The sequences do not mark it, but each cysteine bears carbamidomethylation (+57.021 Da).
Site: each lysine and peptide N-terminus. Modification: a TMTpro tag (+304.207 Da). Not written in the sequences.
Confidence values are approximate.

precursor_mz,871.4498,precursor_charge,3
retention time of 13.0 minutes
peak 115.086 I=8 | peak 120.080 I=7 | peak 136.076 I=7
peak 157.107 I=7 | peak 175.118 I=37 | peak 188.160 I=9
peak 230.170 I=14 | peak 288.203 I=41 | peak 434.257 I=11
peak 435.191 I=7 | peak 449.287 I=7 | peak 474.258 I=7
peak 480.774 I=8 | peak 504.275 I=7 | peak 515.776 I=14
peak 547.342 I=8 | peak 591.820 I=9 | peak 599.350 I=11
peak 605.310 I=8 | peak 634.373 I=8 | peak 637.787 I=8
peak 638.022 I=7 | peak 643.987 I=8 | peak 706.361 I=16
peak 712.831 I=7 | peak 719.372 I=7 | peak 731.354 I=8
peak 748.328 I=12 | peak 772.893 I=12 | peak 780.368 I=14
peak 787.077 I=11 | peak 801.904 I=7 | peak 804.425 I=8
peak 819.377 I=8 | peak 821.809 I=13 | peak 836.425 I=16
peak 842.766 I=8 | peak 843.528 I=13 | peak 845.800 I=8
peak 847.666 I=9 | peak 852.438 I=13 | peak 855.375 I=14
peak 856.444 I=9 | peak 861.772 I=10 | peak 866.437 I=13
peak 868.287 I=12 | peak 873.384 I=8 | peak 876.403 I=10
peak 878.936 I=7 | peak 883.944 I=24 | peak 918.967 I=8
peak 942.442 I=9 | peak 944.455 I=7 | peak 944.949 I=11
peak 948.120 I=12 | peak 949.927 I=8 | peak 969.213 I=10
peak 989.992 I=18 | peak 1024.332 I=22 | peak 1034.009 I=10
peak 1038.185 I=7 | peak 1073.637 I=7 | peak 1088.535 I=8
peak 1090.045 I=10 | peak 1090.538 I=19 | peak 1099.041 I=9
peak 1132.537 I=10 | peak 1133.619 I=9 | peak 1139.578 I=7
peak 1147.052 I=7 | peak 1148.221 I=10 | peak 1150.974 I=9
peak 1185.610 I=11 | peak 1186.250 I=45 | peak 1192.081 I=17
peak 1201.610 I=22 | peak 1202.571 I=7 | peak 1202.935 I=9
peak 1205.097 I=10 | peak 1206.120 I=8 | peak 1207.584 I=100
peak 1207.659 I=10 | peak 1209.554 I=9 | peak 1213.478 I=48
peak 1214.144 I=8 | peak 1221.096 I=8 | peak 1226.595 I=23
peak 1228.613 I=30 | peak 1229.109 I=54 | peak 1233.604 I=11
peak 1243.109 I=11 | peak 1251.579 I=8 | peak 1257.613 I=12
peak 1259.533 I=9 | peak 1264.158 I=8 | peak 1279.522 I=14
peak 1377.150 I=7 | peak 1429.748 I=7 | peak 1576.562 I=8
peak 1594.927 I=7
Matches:
- EISPDTTLLDLQNNDISELR and a sodium ion in place of a proton (+21.982 Da), position not fixed by the fragments (weak)
Observed mass: 2611.328 Da
Ion assignments:
| m/z | ion |
|---|---|
| 157.107 | y1-H2O |
| 175.118 | y1 |
| 288.203 | y2 |
| 434.257 | b1 |
| 504.275 | y4 |
| 547.342 | b2 |
| 599.350 | y5-H2O |
| 634.373 | b3 |
| 883.944 | y15(2+) |
| 989.992 | y17(2+) |
| 1088.535 | y9 |
| 1090.045 | y19(2+) |
| 1090.538 | y19(2+) iso1 |
| 1201.610 | y10 |

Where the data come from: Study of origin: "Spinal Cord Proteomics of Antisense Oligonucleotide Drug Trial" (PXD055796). The biological material was derived from Homo sapiens. Experimental condition: run type: fraction series; material: spinal cord tissue; extract: high-pH reversed-phase peptide fraction; fraction: 55. Proteolysis was carried out with trypsin. Mass spectrometer: Orbitrap Astral. Fragmentation method: HCD.